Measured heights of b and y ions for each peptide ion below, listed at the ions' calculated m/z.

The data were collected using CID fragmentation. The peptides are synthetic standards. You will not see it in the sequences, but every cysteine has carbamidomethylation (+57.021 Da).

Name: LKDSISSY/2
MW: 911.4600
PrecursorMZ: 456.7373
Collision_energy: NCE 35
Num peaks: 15
182.081 72 y1
242.186 34 b2
269.113 53 y2
356.145 58 y3
357.213 19 b3
366.200 8 b7++
400.195 2 y7++
444.245 11 b4
469.229 6 y4
556.261 2 y5
557.329 100 b5
644.361 54 b6
671.288 42 y6
731.393 72 b7
799.383 17 y7

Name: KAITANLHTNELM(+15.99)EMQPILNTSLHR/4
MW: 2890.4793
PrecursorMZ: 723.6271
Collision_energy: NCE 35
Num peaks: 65
312.178 4 y2
313.223 2 b3
355.533 2 b10+++
364.196 1 y6++
398.547 2 b11+++
414.271 1 b4
420.738 5 y7++
425.262 8 y3
437.240 1 y11+++
475.775 3 b9++
477.280 1 y8++
485.308 2 b5
512.294 9 y4
525.806 32 y9++
528.268 1 b14+++
529.266 1 y13+++
532.796 2 b10++
566.960 4 y14+++
571.948 9 b15+++
589.836 5 y10++
597.317 11 b11++
599.351 2 b6
609.975 4 y15+++
613.342 12 y5
614.634 11 b16+++
646.985 8 b17+++
647.989 10 y16+++
653.859 29 b12++
655.356 2 y11++
681.671 11 y17+++
712.435 12 b7
727.385 3 y6
760.389 2 b20+++
765.052 3 y19+++
791.898 2 b14++
793.395 13 y13++
794.071 8 b21+++
803.067 3 y20+++
823.082 7 b22+++
826.746 6 y21+++
840.469 41 y7
849.494 13 b8
857.419 22 b15++
860.428 20 y22+++
898.123 33 y23+++
906.463 9 b24+++
914.458 6 y15++
921.448 100 b16++
950.542 2 b9
953.553 9 y8
969.974 2 b17++
971.480 12 y16++
1022.004 9 y17++
1026.516 13 b18++
1050.605 37 y9
1064.585 1 b10
1083.058 3 b19++
1090.533 3 y18++
1140.080 2 b20++
1178.664 3 y10
1193.627 2 b11
1204.096 1 y20++
1290.662 1 b23++
1309.704 1 y11
1438.747 2 y12

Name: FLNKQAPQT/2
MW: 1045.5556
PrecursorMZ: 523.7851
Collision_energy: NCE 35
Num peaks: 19
248.124 2 y2
261.160 18 b2
316.182 3 b5++
336.687 3 y6++
345.177 86 y3
375.203 8 b3
393.709 5 y7++
400.227 8 b7++
416.214 12 y4
450.251 17 y8++
464.256 76 b8++
503.298 8 b4
544.273 2 y5
631.356 14 b5
672.367 11 y6
702.393 100 b6
786.410 48 y7
799.446 8 b7
927.505 3 b8

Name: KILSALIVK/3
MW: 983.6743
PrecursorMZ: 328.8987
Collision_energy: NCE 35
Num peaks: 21
147.113 16 y1
180.136 20 y3++
221.655 1 b4++
236.678 41 y4++
242.186 6 b2
246.181 26 y2
257.173 5 b5++
272.197 9 y5++
313.715 44 b6++
315.713 4 y6++
355.270 4 b3
359.265 100 y3
370.257 27 b7++
372.255 11 y7++
419.792 5 b8++
428.797 9 y8++
442.302 26 b4
472.349 58 y4
513.340 65 b5
543.386 35 y5
626.424 19 b6

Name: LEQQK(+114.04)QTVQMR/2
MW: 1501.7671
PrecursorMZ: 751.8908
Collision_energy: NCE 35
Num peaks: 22
243.134 5 b2
306.159 21 y2
371.193 8 b3
434.218 100 y3
435.227 13 b6++
499.251 15 b4
502.769 5 y7++
533.286 37 y4
566.798 4 y8++
630.828 35 y9++
634.334 67 y5
695.349 99 y10++
741.389 18 b5
762.393 60 y6
869.448 22 b6
970.495 12 b7
1004.531 42 y7
1069.564 53 b8
1132.589 22 y8
1197.622 16 b9
1260.648 5 y9
1328.663 16 b10

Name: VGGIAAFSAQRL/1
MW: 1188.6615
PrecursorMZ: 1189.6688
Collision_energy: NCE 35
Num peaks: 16
398.240 2 b5
416.262 3 y3
469.277 3 b6
487.299 5 y4
574.331 6 y5
616.345 7 b7
703.377 3 b8
721.399 6 y6
774.414 6 b9
792.436 9 y7
863.473 7 y8
902.473 10 b10
976.557 4 y9
1033.579 15 y10
1058.574 100 b11
1090.600 3 y11

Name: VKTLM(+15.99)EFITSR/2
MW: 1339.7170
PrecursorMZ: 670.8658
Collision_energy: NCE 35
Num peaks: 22
228.171 17 b2
262.151 5 y2
329.218 7 b3
363.199 20 y3
442.302 6 b4
450.218 3 y7++
476.283 13 y4
506.760 2 y8++
540.294 1 b9++
557.284 3 y9++
589.338 9 b5
621.332 49 y10++
623.351 22 y5
718.380 6 b6
752.394 26 y6
865.449 5 b7
899.429 31 y7
978.533 10 b8
1012.513 28 y8
1079.581 3 b9
1113.561 100 y9
1166.613 3 b10